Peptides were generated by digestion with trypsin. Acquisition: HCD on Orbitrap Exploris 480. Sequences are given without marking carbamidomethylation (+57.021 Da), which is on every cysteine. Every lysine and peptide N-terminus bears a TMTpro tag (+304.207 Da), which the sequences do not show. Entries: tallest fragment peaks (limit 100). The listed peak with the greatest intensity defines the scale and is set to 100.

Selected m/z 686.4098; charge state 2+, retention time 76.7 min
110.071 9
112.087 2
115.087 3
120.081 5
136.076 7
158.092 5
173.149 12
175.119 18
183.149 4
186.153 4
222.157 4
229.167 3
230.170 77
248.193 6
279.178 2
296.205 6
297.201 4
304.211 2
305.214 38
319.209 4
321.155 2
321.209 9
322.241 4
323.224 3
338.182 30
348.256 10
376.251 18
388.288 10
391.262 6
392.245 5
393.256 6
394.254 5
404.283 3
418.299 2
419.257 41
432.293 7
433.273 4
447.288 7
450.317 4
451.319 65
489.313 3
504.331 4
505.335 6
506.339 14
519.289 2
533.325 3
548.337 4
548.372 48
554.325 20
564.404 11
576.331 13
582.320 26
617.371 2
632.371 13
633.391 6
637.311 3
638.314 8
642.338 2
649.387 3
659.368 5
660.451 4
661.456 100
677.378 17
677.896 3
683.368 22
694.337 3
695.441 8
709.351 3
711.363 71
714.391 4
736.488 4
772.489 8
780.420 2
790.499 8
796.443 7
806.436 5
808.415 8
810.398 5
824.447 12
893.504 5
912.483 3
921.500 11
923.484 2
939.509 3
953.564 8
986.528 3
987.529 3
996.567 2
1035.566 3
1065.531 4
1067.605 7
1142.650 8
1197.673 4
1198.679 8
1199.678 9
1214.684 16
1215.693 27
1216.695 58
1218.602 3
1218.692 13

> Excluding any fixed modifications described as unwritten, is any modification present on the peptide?
Negative.

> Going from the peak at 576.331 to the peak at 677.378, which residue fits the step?
The separation is 101.047, consistent with threonine (T) at residue mass 101.048.

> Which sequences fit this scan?
- AAETFPK (98%)

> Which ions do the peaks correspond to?
451.319 y1, 548.372 y2, 695.441 y3, 996.567 y6, 376.251 b1, 447.288 b2, 576.331 b3, 677.378 b4, 824.447 b5, 921.500 b6, 659.368 b4-H2O, 806.436 b5-H2O, 348.256 a1, 548.337 a3, 649.387 a4, 893.504 a6, 677.896 precursor-NH3^2, 120.081 imm F, 305.214 whole tag
Probable co-eluting peptide: SMDATLK [z=2] - 564.404 y2, 638.314 b3, 709.351 b4, 736.488 y4, 810.398 b5, 923.484 b6